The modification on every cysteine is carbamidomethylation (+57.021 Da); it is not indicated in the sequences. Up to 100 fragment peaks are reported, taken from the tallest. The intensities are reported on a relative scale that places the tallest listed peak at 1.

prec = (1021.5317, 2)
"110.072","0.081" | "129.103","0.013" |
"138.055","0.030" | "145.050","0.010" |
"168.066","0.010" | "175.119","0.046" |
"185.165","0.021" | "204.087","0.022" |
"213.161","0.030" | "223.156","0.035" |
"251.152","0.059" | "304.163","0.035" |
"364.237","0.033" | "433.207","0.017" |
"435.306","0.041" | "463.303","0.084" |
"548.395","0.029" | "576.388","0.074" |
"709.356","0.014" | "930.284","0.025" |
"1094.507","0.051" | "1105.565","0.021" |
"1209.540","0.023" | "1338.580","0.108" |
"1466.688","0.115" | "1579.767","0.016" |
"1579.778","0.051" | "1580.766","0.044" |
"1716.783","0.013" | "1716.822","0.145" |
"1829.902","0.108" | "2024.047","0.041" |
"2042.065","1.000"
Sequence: IVLHLKEDQQEYLEER
Match confidence: 0.99
Elemental formula: C90H144N24O30 | Calculated mass: 2041.0480 Da | Precursor mass error: +0.4 ppm | Bonds covered: 11 of 15 | Protein: Heat shock protein 83 (HSP83, P12861) | Position in protein: 171-186 | Neutral mass: 2041.049 Da | Order not shown by the fragments: I1-V2, Q9-E11, Y12-L13
Explained peaks: Imm-H = 110.072; y_1 = 175.119; a_2 = 185.165; b_2 = 213.161; y_2 = 304.163; internal-LHL = 364.237; y_3 = 433.207; a_4 = 435.306; b_4 = 463.303; a_5 = 548.395; b_5 = 576.388; y_5 = 709.356; y_8 = 1094.507; y_9 = 1209.540; y_10 = 1338.580; y_11 = 1466.688; y_12 = 1579.767; y_13 = 1716.822; y_14 = 1829.902; prec = 2042.065

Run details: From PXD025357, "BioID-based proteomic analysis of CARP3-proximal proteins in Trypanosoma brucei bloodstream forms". Sample species: Trypanosoma brucei. Experimental condition: material: cells; time: bloodstream form. The protease here was trypsin. The experiment used Q Exactive as its mass spectrometer. Where isotope peaks gave a fragment's charge, it was converted to its singly charged m/z.